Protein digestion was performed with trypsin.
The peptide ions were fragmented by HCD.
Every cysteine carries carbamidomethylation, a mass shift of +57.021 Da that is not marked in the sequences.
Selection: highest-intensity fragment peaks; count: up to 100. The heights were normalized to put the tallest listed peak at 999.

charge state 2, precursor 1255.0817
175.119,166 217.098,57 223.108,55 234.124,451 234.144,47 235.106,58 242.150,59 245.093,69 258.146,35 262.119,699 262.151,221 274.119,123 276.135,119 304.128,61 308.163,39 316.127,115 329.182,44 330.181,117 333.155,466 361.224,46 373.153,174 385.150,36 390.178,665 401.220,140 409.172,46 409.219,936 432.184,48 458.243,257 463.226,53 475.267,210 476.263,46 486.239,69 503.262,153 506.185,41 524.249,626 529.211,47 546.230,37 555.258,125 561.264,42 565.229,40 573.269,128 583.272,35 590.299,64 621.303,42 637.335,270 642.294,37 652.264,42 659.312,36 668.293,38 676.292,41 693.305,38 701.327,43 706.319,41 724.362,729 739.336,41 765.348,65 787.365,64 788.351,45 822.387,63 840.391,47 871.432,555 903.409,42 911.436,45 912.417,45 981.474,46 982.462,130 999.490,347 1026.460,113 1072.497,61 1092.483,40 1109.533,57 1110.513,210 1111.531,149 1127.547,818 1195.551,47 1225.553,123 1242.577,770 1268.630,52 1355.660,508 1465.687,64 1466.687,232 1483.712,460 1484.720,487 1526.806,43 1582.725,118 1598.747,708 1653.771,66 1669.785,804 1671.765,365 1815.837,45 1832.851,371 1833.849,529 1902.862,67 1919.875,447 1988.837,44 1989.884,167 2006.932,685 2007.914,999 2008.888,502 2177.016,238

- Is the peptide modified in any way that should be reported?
  No, there is none to report.

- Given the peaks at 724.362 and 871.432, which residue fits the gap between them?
  Gap: 147.070 | Match: phenylalanine (F) | Residue mass: 147.068

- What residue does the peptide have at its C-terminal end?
  The residue is arginine (R).

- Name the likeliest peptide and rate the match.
  NFAGLSSYADQLDQQFSLDFSR, firm

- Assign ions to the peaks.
  y1 (175.119), a2 (234.124), internal-YA (235.106), internal-QL (242.150), b2-NH3 (245.093), internal-GLS (258.146), b2 (262.119), y2 (262.151), internal-QF (276.135), b3-NH3 (316.127), internal-AGLS (329.182), b3 (333.155), b4-NH3 (373.153), b4 (390.178), internal-SSYA (409.172), y3 (409.219), a5 (475.267), b5-NH3 (486.239), b5 (503.262), y4 (524.249), b6-NH3 (573.269), b6 (590.299), y5 (637.335), b7-H2O (659.312), y6 (724.362), b8-H2O (822.387), b8 (840.391), y7 (871.432), b9 (911.436), y8-H2O (981.474), y8-NH3 (982.462), y8 (999.490), b10 (1026.460), y9-H2O (1109.533), y9-NH3 (1110.513), y9 (1127.547), y10-NH3 (1225.553), y10 (1242.577), y11 (1355.660), y12-NH3 (1466.687), y12 (1483.712), y12 13C (1484.720), y13 (1598.747), y14 (1669.785), y15-NH3 (1815.837), y15 (1832.851), y15 13C (1833.849), y16-NH3 (1902.862), y16 (1919.875), y17-NH3 (1989.884), y19 (2177.016)